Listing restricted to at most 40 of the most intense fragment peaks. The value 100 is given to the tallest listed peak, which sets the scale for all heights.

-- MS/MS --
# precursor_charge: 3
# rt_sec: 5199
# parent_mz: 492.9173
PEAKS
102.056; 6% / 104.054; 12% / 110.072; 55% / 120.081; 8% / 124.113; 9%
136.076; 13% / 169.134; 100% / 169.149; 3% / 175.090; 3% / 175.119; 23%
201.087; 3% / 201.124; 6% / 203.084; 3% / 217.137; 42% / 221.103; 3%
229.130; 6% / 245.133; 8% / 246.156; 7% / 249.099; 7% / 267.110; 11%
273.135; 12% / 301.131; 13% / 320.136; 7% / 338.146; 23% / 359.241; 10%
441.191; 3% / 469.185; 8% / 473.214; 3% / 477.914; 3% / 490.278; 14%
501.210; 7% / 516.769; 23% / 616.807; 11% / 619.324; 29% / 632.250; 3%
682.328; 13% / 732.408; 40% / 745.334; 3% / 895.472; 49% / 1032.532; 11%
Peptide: LMAEHYLEMLAR, 99%
Monoisotopic mass: 1475.7265 Da; Precursor error: +2.4 ppm; Intensity explained: 77%; Backbone bonds with an ion: 10 of 11; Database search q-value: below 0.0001; Source protein: NAD-dependent epimerase/dehydratase (Pden_3553, A1B7X9); Residues: 139-150; Species: Paracoccus denitrificans; Observed mass: 1475.730 Da
Peak labels: immonium E (102.056); immonium M (104.054); immonium H (110.072); immonium Y (136.076); int MA-CO (175.090); y1 (175.119); int AE (201.087); int MA (203.084); a2 (217.137); y2-NH3 (229.130); b2 (245.133); y2 (246.156); int EH-H2O (249.099); int EH (267.110); int HY-CO (273.135); int HY (301.131); int AEH-H2O (320.136); int AEH (338.146); y3 (359.241); int MAEH (469.185); y4 (490.278); int AEHY (501.210); y8++ (516.769); y10++ (616.807); y5 (619.324); y11++ (682.328); y6 (732.408); b6 (745.334); y7 (895.472); y8 (1032.532)

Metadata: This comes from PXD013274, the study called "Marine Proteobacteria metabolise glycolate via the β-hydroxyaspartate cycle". Taxon: Paracoccus denitrificans PD1222. Recorded for this sample: strain: PD1222; material: cells; time: mid-exponential phase; extract: SDS lysate, tryptic peptides (SP3). The proteins underwent trypsin digestion. Acquisition instrument: Q Exactive.